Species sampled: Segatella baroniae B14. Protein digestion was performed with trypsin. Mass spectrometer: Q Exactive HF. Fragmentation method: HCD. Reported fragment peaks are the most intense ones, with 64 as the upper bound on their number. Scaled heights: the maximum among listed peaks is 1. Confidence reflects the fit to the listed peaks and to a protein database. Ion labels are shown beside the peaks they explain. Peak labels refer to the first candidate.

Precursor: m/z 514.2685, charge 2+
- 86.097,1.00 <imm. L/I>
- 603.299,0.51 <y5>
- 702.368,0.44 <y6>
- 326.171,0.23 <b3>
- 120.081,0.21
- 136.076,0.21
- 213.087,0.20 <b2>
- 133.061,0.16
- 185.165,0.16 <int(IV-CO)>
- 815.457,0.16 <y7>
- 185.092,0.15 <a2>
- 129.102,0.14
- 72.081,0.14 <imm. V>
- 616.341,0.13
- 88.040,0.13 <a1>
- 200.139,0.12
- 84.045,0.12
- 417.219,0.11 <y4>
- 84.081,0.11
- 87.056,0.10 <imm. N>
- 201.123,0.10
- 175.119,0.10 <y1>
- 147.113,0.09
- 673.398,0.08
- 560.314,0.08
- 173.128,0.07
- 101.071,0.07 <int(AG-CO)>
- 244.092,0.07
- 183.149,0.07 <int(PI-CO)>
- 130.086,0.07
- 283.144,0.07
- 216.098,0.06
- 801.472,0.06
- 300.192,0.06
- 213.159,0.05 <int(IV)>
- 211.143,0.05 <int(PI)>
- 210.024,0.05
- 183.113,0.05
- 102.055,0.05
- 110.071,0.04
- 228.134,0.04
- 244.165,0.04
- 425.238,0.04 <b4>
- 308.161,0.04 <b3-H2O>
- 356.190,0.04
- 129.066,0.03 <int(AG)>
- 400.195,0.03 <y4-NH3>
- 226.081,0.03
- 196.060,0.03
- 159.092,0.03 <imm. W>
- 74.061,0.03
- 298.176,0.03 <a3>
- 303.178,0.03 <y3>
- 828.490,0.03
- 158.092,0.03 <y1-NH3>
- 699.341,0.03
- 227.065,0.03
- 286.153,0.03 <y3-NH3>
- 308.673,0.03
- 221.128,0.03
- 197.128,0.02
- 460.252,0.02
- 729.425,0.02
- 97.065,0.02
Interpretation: DPIVWNAGR (99%)
PTMs: none
Mass error: -2.2 ppm
Matched intensity: 60%
Cleavages seen: 6 of 8
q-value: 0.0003
Organism: Segatella baroniae
Another precursor seems to contribute: SIVIPSSVAR/2 at m/z 514.81, with b2 201.123, b3 300.192, y6 616.341, y7 729.425, y8 828.490